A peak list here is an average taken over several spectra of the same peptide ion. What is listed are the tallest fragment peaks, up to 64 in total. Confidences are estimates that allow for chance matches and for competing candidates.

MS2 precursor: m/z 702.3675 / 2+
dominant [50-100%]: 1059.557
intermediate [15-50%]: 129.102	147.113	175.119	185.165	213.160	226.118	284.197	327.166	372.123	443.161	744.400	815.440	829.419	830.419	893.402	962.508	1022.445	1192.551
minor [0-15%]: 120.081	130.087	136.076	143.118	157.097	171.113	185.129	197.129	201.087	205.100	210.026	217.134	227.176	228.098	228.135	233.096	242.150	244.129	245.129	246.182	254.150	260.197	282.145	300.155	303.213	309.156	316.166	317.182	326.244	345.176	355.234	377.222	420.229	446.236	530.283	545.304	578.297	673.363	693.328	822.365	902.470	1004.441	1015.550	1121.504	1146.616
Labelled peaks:
175.119,y1 +R
446.236,y4 +AAE
545.304,y5 +V
673.363,y6 +Q
744.400,y7 +A
815.440,y8 +A
962.508,y9 +F
1059.557,y10 +P
530.283,y10(2+)
244.129,b2 +K(fo)S
345.176,b3 +T
226.118,b2-H2O
327.166,b3-H2O
129.102,a1
317.182,a3
242.150,internal VAA
316.166,internal PFA
120.081,imm(F)
Peptide: K(fo)STPFAAQVAAER (confidence 0.55); KS(fo)TPFAAQVAAER (confidence 0.35); (fo)-KSTPFAAQVAAER (confidence 0.05)
The doubt is over which residue is modified.
Protein: Small ribosomal subunit protein uS11 (rpsK, P0A7R9)
Location: 57-69
Protein's organism: Escherichia coli

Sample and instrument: The sample material stems from Escherichia coli. The data were collected using HCD fragmentation.